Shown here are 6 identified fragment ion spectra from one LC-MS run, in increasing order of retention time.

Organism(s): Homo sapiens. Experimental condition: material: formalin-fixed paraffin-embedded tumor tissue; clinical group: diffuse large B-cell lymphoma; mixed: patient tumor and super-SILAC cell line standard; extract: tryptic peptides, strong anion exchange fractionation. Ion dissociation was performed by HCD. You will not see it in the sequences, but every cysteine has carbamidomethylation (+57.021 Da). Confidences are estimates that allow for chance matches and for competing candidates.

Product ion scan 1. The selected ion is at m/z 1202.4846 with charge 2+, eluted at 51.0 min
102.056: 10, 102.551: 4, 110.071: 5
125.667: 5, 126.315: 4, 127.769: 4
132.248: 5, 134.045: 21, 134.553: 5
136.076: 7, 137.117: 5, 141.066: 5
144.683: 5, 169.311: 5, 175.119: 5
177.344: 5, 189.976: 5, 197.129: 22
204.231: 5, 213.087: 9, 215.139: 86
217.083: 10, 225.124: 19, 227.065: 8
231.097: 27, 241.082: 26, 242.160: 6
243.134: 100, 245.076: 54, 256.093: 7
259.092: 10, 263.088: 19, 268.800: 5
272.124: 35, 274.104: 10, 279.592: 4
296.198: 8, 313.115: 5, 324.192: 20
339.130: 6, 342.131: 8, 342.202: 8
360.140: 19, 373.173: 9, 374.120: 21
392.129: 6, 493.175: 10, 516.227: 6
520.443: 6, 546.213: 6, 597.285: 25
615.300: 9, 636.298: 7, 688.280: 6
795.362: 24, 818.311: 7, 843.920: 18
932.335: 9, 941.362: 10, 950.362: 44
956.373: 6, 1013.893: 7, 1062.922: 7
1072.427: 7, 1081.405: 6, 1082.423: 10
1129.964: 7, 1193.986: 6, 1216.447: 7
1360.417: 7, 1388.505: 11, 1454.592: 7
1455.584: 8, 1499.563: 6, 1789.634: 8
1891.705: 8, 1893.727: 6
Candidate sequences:
- ELVGDTGSQEGDHEPSGSETEED	strong, 90%
PTMs: none; Formula: C94H142N26O48; Monoisotopic mass: 2402.9470 Da; Bond coverage: 10 of 22; Taxon: Homo sapiens
Peak identities: 134.045: y(1)+ +D, 263.088: y(2)+ +E, 392.129: y(3)+ +E, 493.175: y(4)+ +T, 950.362: y(9)+, 1216.447: y(11)+ +HE, 1388.505: y(13)+ +GD, 1789.634: y(17)+, 1081.405: y(21)++, 243.134: b(2)+ +EL, 342.202: b(3)+ +V, 615.300: b(6)+ +GDT, 1454.592: b(14)+, 245.076: y(2)-H2O+, 374.120: y(3)-H2O+, 932.335: y(9)-H2O+, 1499.563: y(14)-H2O+, 1072.427: y(21)-H2O++, 225.124: b(2)-H2O+, 324.192: b(3)-H2O+, 597.285: b(6)-H2O+, 1062.922: b(21)-NH3++, 102.056: a(1)+, 215.139: a(2)+, 1193.986: precursor-NH3++, 213.087: int(ET-H2O), 217.083: int(DT), 231.097: int(ET), 241.082: int(EE-H2O), 256.093: int(GDT-H2O), 259.092: int(EE), 272.124: int(VGD), 274.104: int(GDT), 342.131: int(ETE-H2O), 360.140: int(ETE), 373.173: int(VGDT), 110.071: immonium H, 1455.584: b(14)+ isotope

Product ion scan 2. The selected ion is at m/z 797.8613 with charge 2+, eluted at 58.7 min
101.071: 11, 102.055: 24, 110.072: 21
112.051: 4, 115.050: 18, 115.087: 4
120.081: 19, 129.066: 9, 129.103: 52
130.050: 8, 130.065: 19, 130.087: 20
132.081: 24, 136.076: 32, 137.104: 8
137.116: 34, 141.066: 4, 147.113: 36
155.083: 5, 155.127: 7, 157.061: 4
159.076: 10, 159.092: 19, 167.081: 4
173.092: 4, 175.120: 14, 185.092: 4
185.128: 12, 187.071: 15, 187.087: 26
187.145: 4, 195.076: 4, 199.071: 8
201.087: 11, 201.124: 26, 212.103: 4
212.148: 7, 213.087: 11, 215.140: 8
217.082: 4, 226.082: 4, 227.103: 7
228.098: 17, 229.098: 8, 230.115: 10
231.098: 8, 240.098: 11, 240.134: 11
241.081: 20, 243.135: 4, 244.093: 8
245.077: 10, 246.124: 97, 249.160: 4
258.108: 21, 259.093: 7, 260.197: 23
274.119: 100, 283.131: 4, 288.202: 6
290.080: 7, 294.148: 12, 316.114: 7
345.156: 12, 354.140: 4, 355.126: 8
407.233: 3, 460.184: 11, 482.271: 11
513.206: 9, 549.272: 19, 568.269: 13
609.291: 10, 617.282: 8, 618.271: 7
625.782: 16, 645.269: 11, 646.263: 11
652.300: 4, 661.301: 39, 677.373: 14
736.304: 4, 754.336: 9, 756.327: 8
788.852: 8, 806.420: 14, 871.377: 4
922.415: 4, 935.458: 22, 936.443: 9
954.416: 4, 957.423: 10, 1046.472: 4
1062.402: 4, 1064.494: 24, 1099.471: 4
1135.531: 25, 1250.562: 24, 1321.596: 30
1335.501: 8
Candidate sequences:
- SWADAEEEKCELK	very strong, 99%
PTMs: only the fixed ones; Formula: C67H103N17O26S; Monoisotopic mass: 1593.6981 Da; Bond coverage: 9 of 12; Taxon: Homo sapiens
Peak identities: 147.113: y(1)+ +K, 260.197: y(2)+ +L, 549.272: y(4)+ +CE, 935.458: y(7)+ +EEK, 1064.494: y(8)+ +E, 1135.531: y(9)+ +A, 568.269: y(9)++, 1250.562: y(10)+ +D, 625.782: y(10)++, 1321.596: y(11)+ +A, 661.301: y(11)++, 754.336: y(12)++ +W, 274.119: b(2)+ +SW, 345.156: b(3)+ +A, 460.184: b(4)+ +D, 129.103: y(1)-H2O+, 130.087: y(1)-NH3+, 652.300: y(11)-H2O++, 513.206: b(5)-H2O+, 246.124: a(2)+, 788.852: precursor-H2O++, 159.076: int(AD-CO), 173.092: int(AE-CO), 187.071: int(AD), 201.087: int(AE), 215.140: int(EL-CO), 231.098: int(EE-CO), 241.081: int(EE-H2O), 243.135: int(EL), 258.108: int(ADA), 259.093: int(EE), 290.080: int(CE), 316.114: int(DAE), 102.055: immonium E, 159.092: immonium W

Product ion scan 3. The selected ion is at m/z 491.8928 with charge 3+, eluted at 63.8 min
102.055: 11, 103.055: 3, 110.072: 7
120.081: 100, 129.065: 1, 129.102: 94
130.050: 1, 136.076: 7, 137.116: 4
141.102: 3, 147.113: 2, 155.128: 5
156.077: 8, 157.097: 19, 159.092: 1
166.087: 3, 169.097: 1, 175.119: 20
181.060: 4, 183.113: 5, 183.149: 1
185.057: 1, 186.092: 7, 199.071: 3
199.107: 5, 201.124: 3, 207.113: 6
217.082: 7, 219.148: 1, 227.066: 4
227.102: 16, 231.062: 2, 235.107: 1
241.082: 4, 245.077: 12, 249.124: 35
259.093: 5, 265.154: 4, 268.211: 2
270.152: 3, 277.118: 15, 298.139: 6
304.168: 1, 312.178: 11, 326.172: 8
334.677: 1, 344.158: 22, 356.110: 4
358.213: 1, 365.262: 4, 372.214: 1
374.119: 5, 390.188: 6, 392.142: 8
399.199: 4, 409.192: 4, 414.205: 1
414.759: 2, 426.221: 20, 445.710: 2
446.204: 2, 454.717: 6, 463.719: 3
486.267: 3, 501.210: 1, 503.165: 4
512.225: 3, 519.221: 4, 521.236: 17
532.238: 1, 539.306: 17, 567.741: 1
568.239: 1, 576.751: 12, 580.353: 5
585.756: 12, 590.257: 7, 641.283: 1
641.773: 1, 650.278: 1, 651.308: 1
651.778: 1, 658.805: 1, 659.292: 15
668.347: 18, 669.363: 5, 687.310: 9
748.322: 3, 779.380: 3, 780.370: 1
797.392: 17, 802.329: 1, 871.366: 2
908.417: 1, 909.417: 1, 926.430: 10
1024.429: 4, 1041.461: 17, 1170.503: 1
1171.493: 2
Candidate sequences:
- GVFEDEEELNHR	very strong, 99%
PTMs: none; Formula: C62H92N18O24; Monoisotopic mass: 1472.6532 Da; Bond coverage: 10 of 11; Taxon: Homo sapiens
Peak identities: 175.119: y(1)+ +R, 312.178: y(2)+ +H, 426.221: y(3)+ +N, 539.306: y(4)+ +L, 668.347: y(5)+ +E, 334.677: y(5)++, 797.392: y(6)+ +E, 399.199: y(6)++, 926.430: y(7)+ +E, 463.719: y(7)++, 1041.461: y(8)+ +D, 521.236: y(8)++, 1170.503: y(9)+ +E, 585.756: y(9)++, 659.292: y(10)++ +F, 157.097: b(2)+ +GV, 304.168: b(3)+ +F, 650.278: b(11)++, 409.192: y(3)-NH3+, 779.380: y(6)-H2O+, 780.370: y(6)-NH3+, 908.417: y(7)-H2O+, 454.717: y(7)-H2O++, 1024.429: y(8)-NH3+, 512.225: y(8)-H2O++, 576.751: y(9)-H2O++, 129.102: a(2)+, 217.082: int(ED-CO), 227.066: int(ED-H2O), 241.082: int(EE-H2O), 245.077: int(ED), 249.124: int(FE-CO), 259.093: int(EE), 277.118: int(FE), 356.110: int(EDE-H2O), 374.119: int(EDE), 503.165: int(EDEE), 102.055: immonium E, 110.072: immonium H, 120.081: immonium F, 909.417: y(7)-H2O+ isotope

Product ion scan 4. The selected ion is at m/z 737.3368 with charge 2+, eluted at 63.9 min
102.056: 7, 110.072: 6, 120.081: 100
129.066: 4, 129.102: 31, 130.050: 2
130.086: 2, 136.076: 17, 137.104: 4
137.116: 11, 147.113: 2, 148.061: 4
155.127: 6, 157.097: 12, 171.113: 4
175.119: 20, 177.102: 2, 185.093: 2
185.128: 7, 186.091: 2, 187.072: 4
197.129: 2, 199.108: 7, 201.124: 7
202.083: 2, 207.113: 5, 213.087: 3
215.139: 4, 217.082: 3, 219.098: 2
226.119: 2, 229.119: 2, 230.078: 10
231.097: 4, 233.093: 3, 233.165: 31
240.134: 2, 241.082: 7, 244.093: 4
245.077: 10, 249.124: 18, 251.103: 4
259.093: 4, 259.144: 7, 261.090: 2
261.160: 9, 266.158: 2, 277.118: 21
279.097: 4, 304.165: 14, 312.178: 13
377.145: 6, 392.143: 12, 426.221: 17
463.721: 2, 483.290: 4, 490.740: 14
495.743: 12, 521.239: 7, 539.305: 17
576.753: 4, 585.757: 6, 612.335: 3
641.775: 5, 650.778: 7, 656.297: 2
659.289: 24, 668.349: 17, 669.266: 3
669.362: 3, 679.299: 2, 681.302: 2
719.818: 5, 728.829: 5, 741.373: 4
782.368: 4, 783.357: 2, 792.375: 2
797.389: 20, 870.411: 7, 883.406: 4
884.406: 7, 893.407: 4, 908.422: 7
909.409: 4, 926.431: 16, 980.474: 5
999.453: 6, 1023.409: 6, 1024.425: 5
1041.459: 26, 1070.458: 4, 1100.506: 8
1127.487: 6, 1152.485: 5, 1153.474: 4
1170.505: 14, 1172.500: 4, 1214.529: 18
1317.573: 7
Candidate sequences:
- GVFEDEEELNHR	very strong, 99%
PTMs: none; Formula: C62H92N18O24; Monoisotopic mass: 1472.6532 Da; Bond coverage: 10 of 11; Taxon: Homo sapiens
Peak identities: 175.119: y(1)+ +R, 312.178: y(2)+ +H, 426.221: y(3)+ +N, 539.305: y(4)+ +L, 668.349: y(5)+ +E, 797.389: y(6)+ +E, 926.431: y(7)+ +E, 463.721: y(7)++, 1041.459: y(8)+ +D, 521.239: y(8)++, 1170.505: y(9)+ +E, 585.757: y(9)++, 1317.573: y(10)+ +F, 659.289: y(10)++, 157.097: b(2)+ +GV, 304.165: b(3)+ +F, 908.422: y(7)-H2O+, 909.409: y(7)-NH3+, 1024.425: y(8)-NH3+, 1152.485: y(9)-H2O+, 1153.474: y(9)-NH3+, 576.753: y(9)-H2O++, 650.778: y(10)-NH3++, 129.102: a(2)+, 217.082: int(ED-CO), 231.097: int(EE-CO), 241.082: int(EE-H2O), 245.077: int(ED), 249.124: int(FE-CO), 259.093: int(EE), 277.118: int(FE), 392.143: int(FED), 102.056: immonium E, 110.072: immonium H, 120.081: immonium F

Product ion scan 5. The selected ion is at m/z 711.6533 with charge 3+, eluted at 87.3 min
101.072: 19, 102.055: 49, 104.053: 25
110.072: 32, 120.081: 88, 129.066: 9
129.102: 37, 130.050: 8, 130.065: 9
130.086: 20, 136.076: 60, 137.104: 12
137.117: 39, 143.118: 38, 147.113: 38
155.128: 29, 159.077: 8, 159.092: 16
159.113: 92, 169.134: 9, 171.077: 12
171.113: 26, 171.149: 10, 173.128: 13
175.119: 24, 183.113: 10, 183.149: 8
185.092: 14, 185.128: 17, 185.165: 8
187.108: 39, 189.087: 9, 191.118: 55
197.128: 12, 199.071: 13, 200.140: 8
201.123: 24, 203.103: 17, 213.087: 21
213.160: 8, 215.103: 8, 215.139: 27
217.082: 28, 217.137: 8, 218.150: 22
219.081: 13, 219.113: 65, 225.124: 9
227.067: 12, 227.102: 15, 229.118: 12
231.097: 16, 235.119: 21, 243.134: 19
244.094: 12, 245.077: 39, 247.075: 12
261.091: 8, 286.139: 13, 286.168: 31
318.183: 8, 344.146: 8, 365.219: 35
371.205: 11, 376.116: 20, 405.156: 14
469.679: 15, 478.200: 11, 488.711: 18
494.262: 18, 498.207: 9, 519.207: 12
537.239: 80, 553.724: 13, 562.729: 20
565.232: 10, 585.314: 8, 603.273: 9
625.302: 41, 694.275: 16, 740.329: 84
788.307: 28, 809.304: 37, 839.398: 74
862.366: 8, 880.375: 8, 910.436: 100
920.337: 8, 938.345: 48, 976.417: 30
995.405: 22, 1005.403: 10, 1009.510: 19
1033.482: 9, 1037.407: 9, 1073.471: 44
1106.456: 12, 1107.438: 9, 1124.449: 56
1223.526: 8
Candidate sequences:
- SVPHNESEDEVAVDMEFAK	very strong, 99%
PTMs: none; Formula: C90H137N23O35S; Monoisotopic mass: 2131.9368 Da; Bond coverage: 12 of 18; Taxon: Homo sapiens
Peak identities: 147.113: y(1)+ +K, 218.150: y(2)+ +A, 365.219: y(3)+ +F, 183.113: y(3)++, 494.262: y(4)+ +E, 625.302: y(5)+ +M, 740.329: y(6)+ +D, 839.398: y(7)+ +V, 910.436: y(8)+ +A, 1009.510: y(9)+ +V, 187.108: b(2)+ +SV, 880.375: b(8)+, 995.405: b(9)+ +D, 498.207: b(9)++, 1124.449: b(10)+ +E, 562.729: b(10)++, 1223.526: b(11)+ +V, 129.102: y(1)-H2O+, 130.086: y(1)-NH3+, 200.140: y(2)-H2O+, 201.123: y(2)-NH3+, 862.366: b(8)-H2O+, 553.724: b(10)-H2O++, 159.113: a(2)+, 286.139: int(AVD), 344.146: int(DEV), 376.116: int(DME), 694.275: int(PHNESE), 102.055: immonium E, 104.053: immonium M, 110.072: immonium H, 120.081: immonium F

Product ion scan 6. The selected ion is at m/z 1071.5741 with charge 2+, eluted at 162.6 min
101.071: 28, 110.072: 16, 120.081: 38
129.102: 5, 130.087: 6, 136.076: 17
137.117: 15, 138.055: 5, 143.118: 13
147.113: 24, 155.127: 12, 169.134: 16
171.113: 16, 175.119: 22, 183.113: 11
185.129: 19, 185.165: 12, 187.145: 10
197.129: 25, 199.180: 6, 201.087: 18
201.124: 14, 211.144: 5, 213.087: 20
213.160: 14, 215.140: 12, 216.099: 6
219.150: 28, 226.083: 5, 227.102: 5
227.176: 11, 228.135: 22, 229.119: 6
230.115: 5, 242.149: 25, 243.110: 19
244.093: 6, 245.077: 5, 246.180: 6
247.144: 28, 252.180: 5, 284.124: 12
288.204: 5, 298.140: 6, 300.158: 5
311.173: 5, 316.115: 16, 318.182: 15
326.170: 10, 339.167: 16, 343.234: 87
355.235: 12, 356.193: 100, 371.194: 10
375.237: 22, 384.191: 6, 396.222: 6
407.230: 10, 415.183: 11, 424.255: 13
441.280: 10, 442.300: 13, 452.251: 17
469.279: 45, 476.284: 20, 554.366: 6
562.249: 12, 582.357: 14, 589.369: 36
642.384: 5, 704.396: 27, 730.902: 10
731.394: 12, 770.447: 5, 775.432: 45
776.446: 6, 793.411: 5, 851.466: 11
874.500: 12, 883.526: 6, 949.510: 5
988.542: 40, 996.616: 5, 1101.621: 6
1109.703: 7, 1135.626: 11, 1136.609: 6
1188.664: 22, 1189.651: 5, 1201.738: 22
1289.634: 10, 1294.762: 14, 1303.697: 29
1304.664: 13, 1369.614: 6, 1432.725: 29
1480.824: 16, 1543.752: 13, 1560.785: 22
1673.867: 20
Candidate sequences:
- LNQLLQEDSLNVADLTSLR	very strong, 99%
PTMs: none; Formula: C91H156N26O33; Monoisotopic mass: 2141.1328 Da; Bond coverage: 17 of 18; Taxon: Homo sapiens
Peak identities: 175.119: y(1)+ +R, 288.204: y(2)+ +L, 375.237: y(3)+ +S, 476.284: y(4)+ +T, 589.369: y(5)+ +L, 704.396: y(6)+ +D, 775.432: y(7)+ +A, 874.500: y(8)+ +V, 988.542: y(9)+ +N, 1101.621: y(10)+ +L, 1188.664: y(11)+ +S, 1303.697: y(12)+ +D, 1432.725: y(13)+ +E, 1560.785: y(14)+ +Q, 1673.867: y(15)+ +L, 228.135: b(2)+ +LN, 356.193: b(3)+ +Q, 469.279: b(4)+ +L, 582.357: b(5)+ +L, 1543.752: y(14)-NH3+, 949.510: y(17)-NH3++, 339.167: b(3)-NH3+, 452.251: b(4)-NH3+, 1136.609: b(10)-H2O+, 441.280: a(4)+, 554.366: a(5)+, 300.158: int(ADL), 355.235: int(QLL), 371.194: int(LQE), 101.071: immonium Q